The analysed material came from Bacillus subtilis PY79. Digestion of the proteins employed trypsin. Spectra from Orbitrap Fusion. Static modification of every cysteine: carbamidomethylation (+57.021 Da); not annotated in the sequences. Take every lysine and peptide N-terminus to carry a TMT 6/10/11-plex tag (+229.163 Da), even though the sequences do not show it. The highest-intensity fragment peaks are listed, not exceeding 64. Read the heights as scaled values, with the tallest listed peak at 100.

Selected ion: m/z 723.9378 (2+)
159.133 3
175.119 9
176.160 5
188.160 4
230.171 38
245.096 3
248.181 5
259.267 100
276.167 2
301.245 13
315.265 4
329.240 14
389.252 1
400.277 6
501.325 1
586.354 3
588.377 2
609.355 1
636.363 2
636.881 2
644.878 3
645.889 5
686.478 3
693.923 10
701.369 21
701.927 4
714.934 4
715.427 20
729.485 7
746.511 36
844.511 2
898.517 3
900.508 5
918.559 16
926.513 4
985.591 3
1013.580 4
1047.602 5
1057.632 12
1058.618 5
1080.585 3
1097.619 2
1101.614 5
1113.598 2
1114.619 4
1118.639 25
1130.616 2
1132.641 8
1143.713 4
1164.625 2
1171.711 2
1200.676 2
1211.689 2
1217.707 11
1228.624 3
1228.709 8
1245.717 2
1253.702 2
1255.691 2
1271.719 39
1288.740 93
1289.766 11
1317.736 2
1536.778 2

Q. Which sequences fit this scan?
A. VAEGDKITR - high, 99%

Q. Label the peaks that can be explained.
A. 175.119 y(1), 230.171 intact tag, 276.167 y(2), 301.245 a(1), 329.240 b(1), 389.252 y(3), 400.277 b(2), 501.325 a(3), 586.354 b(7)^2, 636.881 b(8)^2, 701.369 b(5), 714.934 parent-H2O^2, 715.427 parent-NH3^2, 729.485 y(4)-NH3, 746.511 y(4), 844.511 y(5)-NH3, 918.559 y(6), 1047.602 y(7), 1058.618 b(6), 1101.614 y(8)-NH3, 1118.639 y(8), 1143.713 a(7), 1171.711 b(7)

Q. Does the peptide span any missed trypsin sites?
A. 1 (after K6).

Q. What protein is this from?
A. DNA-directed RNA polymerase subunit beta' (rpoC, P37871), residues 1012 to 1020.